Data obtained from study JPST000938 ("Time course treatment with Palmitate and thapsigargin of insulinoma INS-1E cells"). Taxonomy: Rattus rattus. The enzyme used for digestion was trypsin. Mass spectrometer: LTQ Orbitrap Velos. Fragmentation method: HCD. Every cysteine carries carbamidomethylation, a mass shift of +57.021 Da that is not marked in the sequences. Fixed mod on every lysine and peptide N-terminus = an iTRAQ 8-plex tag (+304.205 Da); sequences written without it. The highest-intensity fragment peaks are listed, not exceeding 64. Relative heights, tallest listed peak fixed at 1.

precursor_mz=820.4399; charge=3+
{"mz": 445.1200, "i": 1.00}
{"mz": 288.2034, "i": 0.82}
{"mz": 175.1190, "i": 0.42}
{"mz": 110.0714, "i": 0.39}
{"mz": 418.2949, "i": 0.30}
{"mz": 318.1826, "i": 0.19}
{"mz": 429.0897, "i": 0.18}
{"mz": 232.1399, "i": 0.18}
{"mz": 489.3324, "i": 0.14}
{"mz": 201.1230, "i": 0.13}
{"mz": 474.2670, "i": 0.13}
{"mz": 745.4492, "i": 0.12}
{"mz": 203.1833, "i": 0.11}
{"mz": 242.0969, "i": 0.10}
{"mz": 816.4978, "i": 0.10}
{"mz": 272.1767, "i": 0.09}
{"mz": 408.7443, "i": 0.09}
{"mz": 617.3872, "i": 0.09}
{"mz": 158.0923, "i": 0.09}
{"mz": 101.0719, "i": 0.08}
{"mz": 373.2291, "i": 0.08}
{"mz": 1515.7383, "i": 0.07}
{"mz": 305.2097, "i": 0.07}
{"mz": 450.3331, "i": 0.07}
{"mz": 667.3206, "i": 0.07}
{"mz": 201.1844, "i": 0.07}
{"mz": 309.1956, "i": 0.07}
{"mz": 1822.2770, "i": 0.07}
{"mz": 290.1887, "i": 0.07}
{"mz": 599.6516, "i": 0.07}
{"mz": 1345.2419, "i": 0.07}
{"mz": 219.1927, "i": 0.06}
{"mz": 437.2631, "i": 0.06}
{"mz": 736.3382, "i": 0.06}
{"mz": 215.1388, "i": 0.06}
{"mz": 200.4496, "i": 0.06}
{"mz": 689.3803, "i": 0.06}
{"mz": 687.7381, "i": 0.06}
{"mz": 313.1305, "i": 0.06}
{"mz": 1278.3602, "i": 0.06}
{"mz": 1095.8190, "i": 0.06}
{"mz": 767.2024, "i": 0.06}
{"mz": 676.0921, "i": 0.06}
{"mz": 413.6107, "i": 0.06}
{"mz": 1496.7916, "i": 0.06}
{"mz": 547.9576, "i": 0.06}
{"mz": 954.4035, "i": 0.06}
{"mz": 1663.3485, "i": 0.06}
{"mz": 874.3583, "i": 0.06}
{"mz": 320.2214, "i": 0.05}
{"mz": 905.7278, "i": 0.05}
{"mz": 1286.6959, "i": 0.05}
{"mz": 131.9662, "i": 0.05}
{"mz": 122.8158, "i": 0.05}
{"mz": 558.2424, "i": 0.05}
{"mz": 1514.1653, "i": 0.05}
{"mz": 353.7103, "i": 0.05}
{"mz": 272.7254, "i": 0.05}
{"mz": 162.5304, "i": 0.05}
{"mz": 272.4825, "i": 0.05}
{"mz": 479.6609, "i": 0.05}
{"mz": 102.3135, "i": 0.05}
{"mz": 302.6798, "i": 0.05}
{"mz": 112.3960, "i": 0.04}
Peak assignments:
- 101.07: immonium Q
- 158.09: y1-NH3
- 175.12: y1
- 232.14: y2
- 305.21: cleaved tag
- 418.29: b1
- 474.27: y4
- 489.33: b2
- 617.39: b3
- 745.45: b4
- 816.50: b5
Possible identities:
#1 LAQQAGATGVVNIDEVDLEGR, probability 90%
Molecular formula: C97[13C]7H175N30[15N]O37
Precursor mass error: +0.3 ppm
Cleavages seen: 8 of 20
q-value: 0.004
Protein: Lamin B2 (Lmnb2, D3ZLC1)
Precursor neutral mass: 2458.298 Da
Order not shown by the fragments: G6-D17, L18-E19